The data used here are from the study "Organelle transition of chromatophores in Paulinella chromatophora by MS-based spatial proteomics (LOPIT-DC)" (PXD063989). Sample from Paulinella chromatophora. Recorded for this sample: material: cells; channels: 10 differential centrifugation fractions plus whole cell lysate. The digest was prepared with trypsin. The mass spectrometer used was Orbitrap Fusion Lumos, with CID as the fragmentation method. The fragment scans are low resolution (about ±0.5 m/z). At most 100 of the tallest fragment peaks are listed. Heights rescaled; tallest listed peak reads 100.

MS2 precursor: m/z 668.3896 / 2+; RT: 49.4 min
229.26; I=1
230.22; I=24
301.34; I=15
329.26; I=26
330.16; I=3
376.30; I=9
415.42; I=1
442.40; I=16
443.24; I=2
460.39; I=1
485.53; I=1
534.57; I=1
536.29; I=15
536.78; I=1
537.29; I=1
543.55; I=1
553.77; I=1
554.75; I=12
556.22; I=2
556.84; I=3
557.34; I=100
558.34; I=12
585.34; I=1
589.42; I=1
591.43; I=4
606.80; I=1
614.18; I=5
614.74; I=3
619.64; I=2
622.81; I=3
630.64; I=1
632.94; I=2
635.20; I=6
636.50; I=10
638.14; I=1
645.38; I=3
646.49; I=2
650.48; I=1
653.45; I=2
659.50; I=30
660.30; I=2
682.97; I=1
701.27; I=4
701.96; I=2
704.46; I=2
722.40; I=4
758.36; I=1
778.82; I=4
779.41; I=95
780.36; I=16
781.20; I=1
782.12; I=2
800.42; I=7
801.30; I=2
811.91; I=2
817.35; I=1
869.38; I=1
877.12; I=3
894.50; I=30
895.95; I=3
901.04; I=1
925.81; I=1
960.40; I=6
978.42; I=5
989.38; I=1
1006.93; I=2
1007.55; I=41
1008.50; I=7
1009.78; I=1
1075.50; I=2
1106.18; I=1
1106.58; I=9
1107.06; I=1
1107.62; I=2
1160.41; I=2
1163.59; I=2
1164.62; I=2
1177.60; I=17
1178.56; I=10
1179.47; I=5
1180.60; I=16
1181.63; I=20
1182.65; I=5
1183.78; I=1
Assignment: [TMT6plex]-VIDGSVC[Carbamidomethyl]K[TMT6plex], 0.99
Modifications: a TMT 6/10/11-plex tag on the N-terminus, carbamidomethylation on C7 and a TMT 6/10/11-plex tag on K8
Chemical formula: C52[13C]8H104N12[15N]2O17S
Theoretical neutral mass: 1334.7634 Da
Mass error: +1.0 ppm
Intensity explained: 65%
Backbone bonds with an ion: 7 of 7
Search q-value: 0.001
Order not shown by the fragments: none
Peak labels:
301.34  a1
329.26  b1
376.30  y1
442.40  b2
443.24  b2 M+1
536.29  y2
557.34  b3
558.34  b3 M+1
659.50  precursor-18^2
701.27  b5
704.46  y4-18
722.40  y4
779.41  y5
780.36  y5 M+1
800.42  b6
801.30  b6 M+1
894.50  y6
960.40  b7
1007.55  y7
1008.50  y7 M+1